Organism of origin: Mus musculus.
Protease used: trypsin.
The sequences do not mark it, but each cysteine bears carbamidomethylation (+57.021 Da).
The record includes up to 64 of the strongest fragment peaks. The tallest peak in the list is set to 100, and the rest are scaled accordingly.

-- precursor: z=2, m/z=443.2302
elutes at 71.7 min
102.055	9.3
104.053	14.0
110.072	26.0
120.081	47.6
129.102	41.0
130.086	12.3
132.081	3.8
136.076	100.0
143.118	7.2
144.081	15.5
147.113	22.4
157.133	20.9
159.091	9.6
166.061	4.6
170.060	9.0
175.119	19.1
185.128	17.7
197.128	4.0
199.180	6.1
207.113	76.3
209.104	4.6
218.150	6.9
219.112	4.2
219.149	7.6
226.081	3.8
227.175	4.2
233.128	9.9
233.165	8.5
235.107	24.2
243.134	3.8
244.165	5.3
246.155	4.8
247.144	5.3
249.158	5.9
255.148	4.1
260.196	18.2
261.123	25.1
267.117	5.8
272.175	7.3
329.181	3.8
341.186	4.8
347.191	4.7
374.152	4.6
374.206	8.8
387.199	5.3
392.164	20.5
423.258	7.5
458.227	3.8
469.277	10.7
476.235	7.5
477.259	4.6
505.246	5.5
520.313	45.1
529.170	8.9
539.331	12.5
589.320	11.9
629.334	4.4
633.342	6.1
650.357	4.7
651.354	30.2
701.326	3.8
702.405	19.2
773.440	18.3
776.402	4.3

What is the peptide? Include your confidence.
  AYMPYIK (99%)

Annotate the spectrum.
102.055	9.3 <none>
104.053	14.0 <Imm-M>
110.072	26.0 <none>
120.081	47.6 <none>
129.102	41.0 <y1-H2O>
130.086	12.3 <y1-NH3>
132.081	3.8 <none>
136.076	100.0 <Imm-Y>
143.118	7.2 <none>
144.081	15.5 <none>
147.113	22.4 <y1>
157.133	20.9 <none>
159.091	9.6 <none>
166.061	4.6 <none>
170.060	9.0 <none>
175.119	19.1 <none>
185.128	17.7 <none>
197.128	4.0 <none>
199.180	6.1 <none>
207.113	76.3 <a2>
209.104	4.6 <none>
218.150	6.9 <none>
219.112	4.2 <none>
219.149	7.6 <none>
226.081	3.8 <none>
227.175	4.2 <none>
233.128	9.9 <none>
233.165	8.5 <none>
235.107	24.2 <b2>
243.134	3.8 <none>
244.165	5.3 <none>
246.155	4.8 <none>
247.144	5.3 <none>
249.158	5.9 <none>
255.148	4.1 <none>
260.196	18.2 <y2>
261.123	25.1 <none>
267.117	5.8 <none>
272.175	7.3 <none>
329.181	3.8 <none>
341.186	4.8 <none>
347.191	4.7 <none>
374.152	4.6 <none>
374.206	8.8 <int(PYI)>
387.199	5.3 <none>
392.164	20.5 <int(YMP)>
423.258	7.5 <y3>
458.227	3.8 <none>
469.277	10.7 <none>
476.235	7.5 <none>
477.259	4.6 <none>
505.246	5.5 <int(MPYI)>
520.313	45.1 <y4>
529.170	8.9 <none>
539.331	12.5 <none>
589.320	11.9 <none>
629.334	4.4 <none>
633.342	6.1 <none>
650.357	4.7 <none>
651.354	30.2 <y5>
701.326	3.8 <none>
702.405	19.2 <none>
773.440	18.3 <none>
776.402	4.3 <none>

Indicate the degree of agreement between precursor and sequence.
Using the theoretical m/z of 443.2306, one obtains an error of -0.9 ppm.

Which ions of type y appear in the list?
y1, y2, y3, y4 and y5.